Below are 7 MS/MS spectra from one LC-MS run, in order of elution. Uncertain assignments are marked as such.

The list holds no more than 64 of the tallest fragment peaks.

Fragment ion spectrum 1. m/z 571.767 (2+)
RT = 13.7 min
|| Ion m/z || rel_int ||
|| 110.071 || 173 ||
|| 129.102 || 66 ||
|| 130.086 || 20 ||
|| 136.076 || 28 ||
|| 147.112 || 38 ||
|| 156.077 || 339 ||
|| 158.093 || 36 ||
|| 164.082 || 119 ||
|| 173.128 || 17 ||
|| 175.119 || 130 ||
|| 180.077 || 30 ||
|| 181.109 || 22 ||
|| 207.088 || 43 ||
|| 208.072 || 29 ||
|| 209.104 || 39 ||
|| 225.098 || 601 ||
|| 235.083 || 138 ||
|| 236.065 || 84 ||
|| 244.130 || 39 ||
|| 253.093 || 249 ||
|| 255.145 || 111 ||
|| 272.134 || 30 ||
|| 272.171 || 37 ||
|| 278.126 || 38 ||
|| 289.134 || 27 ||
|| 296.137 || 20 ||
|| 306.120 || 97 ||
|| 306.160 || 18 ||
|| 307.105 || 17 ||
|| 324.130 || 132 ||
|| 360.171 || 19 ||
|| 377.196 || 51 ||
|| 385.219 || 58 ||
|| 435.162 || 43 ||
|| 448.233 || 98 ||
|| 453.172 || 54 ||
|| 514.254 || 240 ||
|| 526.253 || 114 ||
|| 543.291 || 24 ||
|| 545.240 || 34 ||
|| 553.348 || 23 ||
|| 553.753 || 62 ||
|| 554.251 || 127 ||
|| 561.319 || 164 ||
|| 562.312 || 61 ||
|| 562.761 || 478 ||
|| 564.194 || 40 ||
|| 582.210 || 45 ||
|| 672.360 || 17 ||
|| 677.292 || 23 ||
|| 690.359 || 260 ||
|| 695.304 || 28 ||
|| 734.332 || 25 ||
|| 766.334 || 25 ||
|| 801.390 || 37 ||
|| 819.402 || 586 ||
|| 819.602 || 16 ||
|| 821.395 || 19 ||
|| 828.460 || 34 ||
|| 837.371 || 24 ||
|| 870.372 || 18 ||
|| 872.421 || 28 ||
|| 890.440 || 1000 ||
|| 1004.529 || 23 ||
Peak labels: 175.119 = y1 +R, 306.160 = y2 +M, 377.196 = y3 +A, 448.233 = y4 +A, 561.319 = y5 +L, 690.359 = y6 +E, 819.402 = y7 +E, 890.440 = y8 +A, 514.254 = y9^2+ +H, 253.093 = b2 +N[Deamidated]H, 324.130 = b3 +A, 453.172 = b4 +E, 582.210 = b5 +E, 695.304 = b6 +L, 766.334 = b7 +A, 837.371 = b8 +A, 158.093 = y1-NH3, 289.134 = y2-NH3, 360.171 = y3-NH3, 801.390 = y7-H2O, 872.421 = y8-H2O, 235.083 = b2-H2O, 236.065 = b2-NH3, 306.120 = b3-H2O, 307.105 = b3-NH3, 435.162 = b4-H2O, 677.292 = b6-H2O, 225.098 = a2, 296.137 = a3, 562.761 = parent-H2O^2+, 181.109 = internal HA-CO, 209.104 = internal HA, 110.071 = immonium H
Leading candidate: N[Deamidated]HAEELAAMR (0.99)

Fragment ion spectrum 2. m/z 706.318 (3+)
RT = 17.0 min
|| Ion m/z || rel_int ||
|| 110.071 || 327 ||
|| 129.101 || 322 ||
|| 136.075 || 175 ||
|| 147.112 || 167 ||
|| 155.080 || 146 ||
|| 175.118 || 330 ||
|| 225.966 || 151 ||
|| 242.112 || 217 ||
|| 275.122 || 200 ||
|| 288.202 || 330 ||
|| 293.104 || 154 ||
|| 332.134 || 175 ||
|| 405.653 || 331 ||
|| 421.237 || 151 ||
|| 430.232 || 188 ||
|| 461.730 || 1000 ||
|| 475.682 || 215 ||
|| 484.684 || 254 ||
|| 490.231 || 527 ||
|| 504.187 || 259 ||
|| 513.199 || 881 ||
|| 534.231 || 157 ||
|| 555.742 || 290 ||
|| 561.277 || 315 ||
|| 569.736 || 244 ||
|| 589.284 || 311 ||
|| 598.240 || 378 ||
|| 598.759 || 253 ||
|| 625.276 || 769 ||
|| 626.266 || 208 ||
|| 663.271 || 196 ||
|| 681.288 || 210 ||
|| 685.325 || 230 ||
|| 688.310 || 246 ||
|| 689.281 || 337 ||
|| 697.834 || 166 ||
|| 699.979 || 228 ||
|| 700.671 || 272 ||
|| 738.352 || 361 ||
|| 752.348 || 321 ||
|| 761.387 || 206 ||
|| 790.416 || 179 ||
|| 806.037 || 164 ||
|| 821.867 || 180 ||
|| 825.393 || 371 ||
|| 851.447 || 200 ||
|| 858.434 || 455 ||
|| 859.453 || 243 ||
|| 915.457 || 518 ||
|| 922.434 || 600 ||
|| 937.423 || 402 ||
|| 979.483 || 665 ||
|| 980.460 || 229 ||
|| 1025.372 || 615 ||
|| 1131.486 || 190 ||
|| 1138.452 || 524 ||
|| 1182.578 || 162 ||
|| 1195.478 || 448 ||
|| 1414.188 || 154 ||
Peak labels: 175.118 = y1 +R, 625.276 = y5, 738.352 = y6 +I, 825.393 = y7 +S, 922.434 = y8 +P, 461.730 = y8^2+, 979.483 = y9 +G, 490.231 = y9^2+, 275.122 = b2 +HH, 534.231 = b4 +QM, 663.271 = b5 +E, 332.134 = b5^2+, 405.653 = b6^2+ +M[Oxidation], 484.684 = b8^2+ +TG, 1025.372 = b9 +G, 513.199 = b9^2+, 1138.452 = b10 +L, 569.736 = b10^2+, 1195.478 = b11 +G, 598.240 = b11^2+, 475.682 = b8-H2O^2+, 504.187 = b9-H2O^2+, 681.288 = b13-H2O^2+, 155.080 = internal GP, 242.112 = internal GPS, 110.071 = immonium H
Leading candidate: HHQMEM[Oxidation]TGGLGPSIGMVM[Dioxidation]R (0.50); else HHQMEM[Oxidation]TGGLGPSIGM[Dioxidation]VMR (0.35); else none of these (0.15)

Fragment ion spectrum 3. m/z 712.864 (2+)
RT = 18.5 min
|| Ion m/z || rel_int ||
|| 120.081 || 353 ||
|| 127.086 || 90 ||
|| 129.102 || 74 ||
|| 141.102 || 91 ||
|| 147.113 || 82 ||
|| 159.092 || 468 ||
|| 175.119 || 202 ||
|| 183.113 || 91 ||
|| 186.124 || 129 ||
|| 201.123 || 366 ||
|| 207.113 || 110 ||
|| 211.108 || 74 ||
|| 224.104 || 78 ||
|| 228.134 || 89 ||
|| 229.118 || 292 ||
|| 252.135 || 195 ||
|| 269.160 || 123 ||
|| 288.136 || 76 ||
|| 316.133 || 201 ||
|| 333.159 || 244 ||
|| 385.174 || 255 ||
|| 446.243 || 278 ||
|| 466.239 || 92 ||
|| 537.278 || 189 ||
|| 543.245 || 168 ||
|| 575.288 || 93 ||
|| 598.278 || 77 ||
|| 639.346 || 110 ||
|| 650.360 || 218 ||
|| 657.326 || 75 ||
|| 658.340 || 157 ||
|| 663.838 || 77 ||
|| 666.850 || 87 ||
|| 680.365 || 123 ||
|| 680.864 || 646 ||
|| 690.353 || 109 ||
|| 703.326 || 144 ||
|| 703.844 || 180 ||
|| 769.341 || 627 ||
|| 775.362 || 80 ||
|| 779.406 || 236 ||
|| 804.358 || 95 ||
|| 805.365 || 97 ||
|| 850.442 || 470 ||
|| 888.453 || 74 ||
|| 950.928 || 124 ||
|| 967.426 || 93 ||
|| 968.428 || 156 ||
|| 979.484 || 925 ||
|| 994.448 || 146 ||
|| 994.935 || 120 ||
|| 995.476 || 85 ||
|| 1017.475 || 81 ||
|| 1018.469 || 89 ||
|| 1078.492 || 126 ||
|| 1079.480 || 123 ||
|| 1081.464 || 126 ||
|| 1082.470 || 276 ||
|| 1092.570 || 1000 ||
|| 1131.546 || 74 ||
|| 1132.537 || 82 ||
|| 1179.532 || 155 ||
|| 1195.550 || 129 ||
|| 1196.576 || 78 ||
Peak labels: 175.119 = y1 +R, 466.239 = y3 +QY, 537.278 = y4 +A, 650.360 = y5 +I, 779.406 = y6 +E, 850.442 = y7 +A, 979.484 = y8 +E, 1092.570 = y9 +L, 639.346 = y10^2+ +K[Carbamidomethyl], 333.159 = b2 +M[Oxidation]K[Carbamidomethyl], 446.243 = b3 +L, 575.288 = b4 +E, 775.362 = b6 +AE, 888.453 = b7 +I, 269.160 = b2-CH4SO, 316.133 = b2-NH3, 680.864 = parent-CH4SO^2+
Leading candidate: M[Oxidation]K[Carbamidomethyl]LEAEIAQYR (0.60); else [Carbamidomethyl]-M[Oxidation]KLEAEIAQYR (0.15); else none of these (0.25)

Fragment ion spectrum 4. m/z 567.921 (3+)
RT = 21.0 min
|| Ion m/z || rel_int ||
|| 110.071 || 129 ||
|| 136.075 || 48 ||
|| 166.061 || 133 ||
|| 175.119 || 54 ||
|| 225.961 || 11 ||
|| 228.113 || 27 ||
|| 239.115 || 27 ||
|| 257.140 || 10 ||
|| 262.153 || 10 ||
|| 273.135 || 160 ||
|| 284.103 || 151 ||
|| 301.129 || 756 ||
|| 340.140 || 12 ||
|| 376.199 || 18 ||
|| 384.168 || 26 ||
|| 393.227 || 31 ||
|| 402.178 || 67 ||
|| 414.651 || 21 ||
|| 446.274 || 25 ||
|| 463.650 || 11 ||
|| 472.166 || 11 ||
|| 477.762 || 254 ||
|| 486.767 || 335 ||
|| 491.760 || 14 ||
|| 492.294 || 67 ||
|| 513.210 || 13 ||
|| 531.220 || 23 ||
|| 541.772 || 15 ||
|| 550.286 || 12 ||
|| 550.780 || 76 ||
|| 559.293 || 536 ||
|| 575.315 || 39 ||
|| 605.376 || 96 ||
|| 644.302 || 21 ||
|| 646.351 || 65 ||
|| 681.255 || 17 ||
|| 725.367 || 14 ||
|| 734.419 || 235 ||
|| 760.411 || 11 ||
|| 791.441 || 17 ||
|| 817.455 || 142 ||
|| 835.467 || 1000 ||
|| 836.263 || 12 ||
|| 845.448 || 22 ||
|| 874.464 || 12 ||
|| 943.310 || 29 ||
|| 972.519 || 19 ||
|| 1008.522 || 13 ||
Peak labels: 175.119 = y1 +R, 262.153 = y2 +S, 446.274 = y4 +AL, 575.315 = y5 +E, 646.351 = y6 +A, 874.464 = y8 +DL, 681.255 = b6, 414.651 = b7^2+ +M[Oxidation], 943.310 = b8 +D, 472.166 = b8^2+, 463.650 = b8-NH3^2+, 239.115 = a2, 110.071 = immonium H
Leading candidate: HEQN[Deamidated]GNM[Oxidation]DLAEALSR (0.75); else HEQNGN[Deamidated]M[Oxidation]DLAEALSR (0.15)

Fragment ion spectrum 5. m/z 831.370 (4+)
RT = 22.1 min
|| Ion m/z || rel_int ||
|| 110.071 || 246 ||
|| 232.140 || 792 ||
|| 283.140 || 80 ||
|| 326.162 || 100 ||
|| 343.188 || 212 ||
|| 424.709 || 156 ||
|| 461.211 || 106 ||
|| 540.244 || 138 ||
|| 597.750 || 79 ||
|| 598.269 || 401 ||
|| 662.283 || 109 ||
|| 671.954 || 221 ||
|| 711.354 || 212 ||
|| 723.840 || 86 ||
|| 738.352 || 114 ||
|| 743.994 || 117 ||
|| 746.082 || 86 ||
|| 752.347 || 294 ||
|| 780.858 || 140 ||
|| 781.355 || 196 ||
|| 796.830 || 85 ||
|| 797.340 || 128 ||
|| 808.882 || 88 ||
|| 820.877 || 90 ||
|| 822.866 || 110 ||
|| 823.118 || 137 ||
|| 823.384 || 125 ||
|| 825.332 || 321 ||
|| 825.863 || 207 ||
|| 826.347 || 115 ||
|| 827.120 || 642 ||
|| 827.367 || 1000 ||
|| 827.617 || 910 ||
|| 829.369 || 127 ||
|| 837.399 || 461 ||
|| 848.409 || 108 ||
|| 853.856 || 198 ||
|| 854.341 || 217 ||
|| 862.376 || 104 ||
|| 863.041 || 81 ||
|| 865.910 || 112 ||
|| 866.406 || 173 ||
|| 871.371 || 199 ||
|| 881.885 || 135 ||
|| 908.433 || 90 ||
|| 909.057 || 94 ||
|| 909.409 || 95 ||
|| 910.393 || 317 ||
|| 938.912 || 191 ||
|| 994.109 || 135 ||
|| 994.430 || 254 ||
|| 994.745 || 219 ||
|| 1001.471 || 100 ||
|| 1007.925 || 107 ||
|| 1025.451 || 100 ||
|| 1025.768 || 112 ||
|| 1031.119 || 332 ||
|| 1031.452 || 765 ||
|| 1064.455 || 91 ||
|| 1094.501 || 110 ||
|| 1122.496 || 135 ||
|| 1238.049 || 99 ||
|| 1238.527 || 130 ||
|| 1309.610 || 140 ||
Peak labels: 232.140 = y2 +GR, 461.211 = y4 +ND, 598.269 = y5 +H, 711.354 = y6 +L, 848.409 = y7 +H, 424.709 = y7^2+, 540.244 = y9^2+ +C[Carbamidomethyl]A, 597.750 = y10^2+ +D, 662.283 = y11^2+ +E, 796.830 = y14^2+ +PGD, 825.332 = y15^2+ +G, 881.885 = y16^2+ +L, 910.393 = y17^2+ +G, 671.954 = y18^3+ +H[Carbamidomethyl], 1064.455 = y19^2+ +N, 829.369 = y22^3+ +AWT, 994.109 = y27^3+, 343.188 = b2 +WR, 837.399 = b7, 908.433 = b8 +A, 1309.610 = b11 +WTN, 752.347 = b12^2+ +H[Carbamidomethyl], 780.858 = b13^2+ +G, 865.910 = b15^2+ +LG, 1122.496 = b20^2+, 871.371 = b23^3+ +C[Carbamidomethyl]AH, 1031.119 = b27^3+, 326.162 = b2-NH3, 827.120 = parent-NH3^4+, 283.140 = internal PGQ, 110.071 = immonium H, 781.355 = b13^2+ M+1, 827.367 = parent-NH3^4+ M+1, 827.617 = parent-NH3^4+ M+2, 866.406 = b15^2+ M+1, 1031.452 = b27^3+ M+1
Leading candidate: WRPGQPDAWTNH[Carbamidomethyl]GLGPGDEDC[Carbamidomethyl]AHLHNDGR (0.75); else none of these (0.25)

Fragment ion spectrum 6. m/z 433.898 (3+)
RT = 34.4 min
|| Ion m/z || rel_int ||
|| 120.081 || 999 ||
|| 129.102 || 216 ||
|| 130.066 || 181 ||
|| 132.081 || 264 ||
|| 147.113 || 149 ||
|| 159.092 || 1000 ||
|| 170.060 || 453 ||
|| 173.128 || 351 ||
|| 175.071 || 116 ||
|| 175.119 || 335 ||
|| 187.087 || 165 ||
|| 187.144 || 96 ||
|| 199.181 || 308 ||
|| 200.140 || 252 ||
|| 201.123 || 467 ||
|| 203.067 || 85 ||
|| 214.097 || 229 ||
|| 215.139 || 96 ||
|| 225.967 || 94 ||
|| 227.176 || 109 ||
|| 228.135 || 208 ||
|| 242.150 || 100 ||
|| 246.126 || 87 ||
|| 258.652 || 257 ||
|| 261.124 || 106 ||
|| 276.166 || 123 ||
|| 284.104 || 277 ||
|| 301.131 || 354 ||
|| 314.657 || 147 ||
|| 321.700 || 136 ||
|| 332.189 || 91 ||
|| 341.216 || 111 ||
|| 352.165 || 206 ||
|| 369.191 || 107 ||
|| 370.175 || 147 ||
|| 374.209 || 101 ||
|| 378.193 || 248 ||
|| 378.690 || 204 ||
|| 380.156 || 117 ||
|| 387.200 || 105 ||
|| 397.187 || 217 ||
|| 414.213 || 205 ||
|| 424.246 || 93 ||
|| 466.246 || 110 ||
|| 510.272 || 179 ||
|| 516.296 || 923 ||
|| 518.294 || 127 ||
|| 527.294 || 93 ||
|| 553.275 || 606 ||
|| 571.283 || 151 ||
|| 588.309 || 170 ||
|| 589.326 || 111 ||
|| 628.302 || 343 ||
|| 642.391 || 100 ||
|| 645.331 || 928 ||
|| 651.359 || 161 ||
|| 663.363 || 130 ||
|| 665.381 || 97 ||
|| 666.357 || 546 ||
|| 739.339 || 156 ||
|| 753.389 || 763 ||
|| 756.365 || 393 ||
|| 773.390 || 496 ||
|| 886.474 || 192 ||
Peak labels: 175.119 = y1 +R, 276.166 = y2 +T, 588.309 = y5 +QT[Dehydrated]T, 645.331 = y6 +G, 773.390 = y7 +Q, 387.200 = y7^2+, 886.474 = y8 +L, 301.131 = b2 +WN, 414.213 = b3 +L, 527.294 = b4 +L, 571.283 = y5-NH3, 628.302 = y6-NH3, 314.657 = y6-NH3^2+, 756.365 = y7-NH3, 378.193 = y7-H2O^2+, 284.104 = b2-NH3, 397.187 = b3-NH3, 510.272 = b4-NH3, 341.216 = internal NLL, 370.175 = internal GQT[Dehydrated]T, 159.092 = immonium W
Leading candidate: WNLLQGQT[Dehydrated]TTR (0.45); else WNLLQGQTT[Dehydrated]TR (0.45); else none of these (0.10)

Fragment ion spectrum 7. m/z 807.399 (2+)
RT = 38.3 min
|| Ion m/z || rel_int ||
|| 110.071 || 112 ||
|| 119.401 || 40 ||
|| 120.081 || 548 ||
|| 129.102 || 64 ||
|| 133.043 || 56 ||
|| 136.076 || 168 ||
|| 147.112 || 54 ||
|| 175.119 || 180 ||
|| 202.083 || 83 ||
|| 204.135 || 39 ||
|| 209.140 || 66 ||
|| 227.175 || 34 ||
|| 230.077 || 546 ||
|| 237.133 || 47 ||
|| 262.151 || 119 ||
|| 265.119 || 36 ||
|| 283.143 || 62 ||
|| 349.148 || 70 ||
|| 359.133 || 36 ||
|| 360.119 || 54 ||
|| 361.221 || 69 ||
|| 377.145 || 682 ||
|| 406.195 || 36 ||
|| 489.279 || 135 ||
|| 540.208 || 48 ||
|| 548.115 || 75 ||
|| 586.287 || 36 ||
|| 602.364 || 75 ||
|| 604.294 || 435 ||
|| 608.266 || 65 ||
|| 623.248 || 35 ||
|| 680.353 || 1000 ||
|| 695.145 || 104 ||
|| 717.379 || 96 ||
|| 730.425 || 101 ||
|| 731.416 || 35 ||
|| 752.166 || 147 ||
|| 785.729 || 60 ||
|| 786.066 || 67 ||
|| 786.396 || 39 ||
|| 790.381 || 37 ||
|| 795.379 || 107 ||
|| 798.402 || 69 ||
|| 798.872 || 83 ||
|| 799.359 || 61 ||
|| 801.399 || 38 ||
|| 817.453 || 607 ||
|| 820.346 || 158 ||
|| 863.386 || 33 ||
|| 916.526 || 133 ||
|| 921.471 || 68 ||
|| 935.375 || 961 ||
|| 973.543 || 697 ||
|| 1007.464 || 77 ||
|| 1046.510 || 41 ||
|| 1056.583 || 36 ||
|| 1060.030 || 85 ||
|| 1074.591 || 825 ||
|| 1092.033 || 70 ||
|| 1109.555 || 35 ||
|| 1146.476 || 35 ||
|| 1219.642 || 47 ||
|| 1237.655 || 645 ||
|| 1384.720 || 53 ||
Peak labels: 175.119 = y1 +R, 262.151 = y2 +S, 361.221 = y3 +V, 489.279 = y4 +Q, 602.364 = y5 +I, 730.425 = y6 +Q, 817.453 = y7 +S, 916.526 = y8 +V, 973.543 = y9 +G, 1074.591 = y10 +T, 1237.655 = y11 +Y, 1384.720 = y12 +F, 230.077 = b2 +NN[Deamidated], 377.145 = b3 +F, 540.208 = b4 +Y, 1056.583 = y10-H2O, 1219.642 = y11-H2O, 359.133 = b3-H2O, 360.119 = b3-NH3, 623.248 = b5-H2O, 202.083 = a2, 349.148 = a3, 798.402 = parent-H2O^2+, 265.119 = internal YT, 120.081 = immonium F, 136.076 = immonium Y
Leading candidate: NN[Deamidated]FYTGVSQIQVSR (0.70); else N[Deamidated]NFYTGVSQIQVSR (0.25)

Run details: The material is from Scophthalmus maximus. Turbot were injected intraperitoneally with PBS, live Edwardsiella piscicida EIB202, or inactivated EIB202 to test how immune stimulation changes the liver lipid droplet proteome. Liver lipid droplets were isolated 48 hours after injection and analysed by label-free quantitative proteomics. Sample details: material: liver lipid droplets; time: 48 hours post-injection; treatment: PBS injection (control). Digest: trypsin. Mass spectrometer Q Exactive HF, fragmentation HCD.